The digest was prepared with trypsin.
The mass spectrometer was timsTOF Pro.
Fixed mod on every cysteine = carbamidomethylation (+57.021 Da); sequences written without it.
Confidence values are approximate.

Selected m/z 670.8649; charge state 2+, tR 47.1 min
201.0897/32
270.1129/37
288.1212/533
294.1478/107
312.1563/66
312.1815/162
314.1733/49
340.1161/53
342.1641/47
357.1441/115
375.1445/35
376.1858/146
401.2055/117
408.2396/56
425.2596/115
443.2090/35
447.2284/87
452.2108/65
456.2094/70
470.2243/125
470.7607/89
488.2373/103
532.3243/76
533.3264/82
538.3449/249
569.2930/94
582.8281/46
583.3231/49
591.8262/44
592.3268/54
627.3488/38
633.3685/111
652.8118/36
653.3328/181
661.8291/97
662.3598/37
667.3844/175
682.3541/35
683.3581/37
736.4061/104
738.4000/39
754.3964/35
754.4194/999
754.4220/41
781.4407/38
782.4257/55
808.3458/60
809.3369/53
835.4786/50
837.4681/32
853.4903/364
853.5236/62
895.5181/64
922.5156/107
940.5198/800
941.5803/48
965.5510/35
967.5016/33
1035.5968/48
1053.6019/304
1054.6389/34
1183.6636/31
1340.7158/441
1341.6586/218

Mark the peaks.
mz,ion
312.1815,y2 +HR
425.2596,y3 +L
538.3449,y4 +L
667.3844,y5 +E
754.4194,y6 +S
853.4903,y7 +V
940.5198,y8 +S
470.7607,y8^2
1053.6019,y9 +L
591.8262,y10^2 +E
627.3488,y11^2 +A
288.1212,b3 +SAE
401.2055,b4 +L
488.2373,b5 +S
408.2396,y3-NH3
736.4061,y6-H2O
835.4786,y7-H2O
922.5156,y8-H2O
1035.5968,y9-H2O
582.8281,y10-H2O^2
583.3231,y10-NH3^2
270.1129,b3-H2O
470.2243,b5-H2O
569.2930,b6-H2O
662.3598,precursor-NH3^2
1340.7158,precursor
314.1733,internal AEL
592.3268,y10^2 M+1

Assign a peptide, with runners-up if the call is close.
SAELSVSELLHR - 99%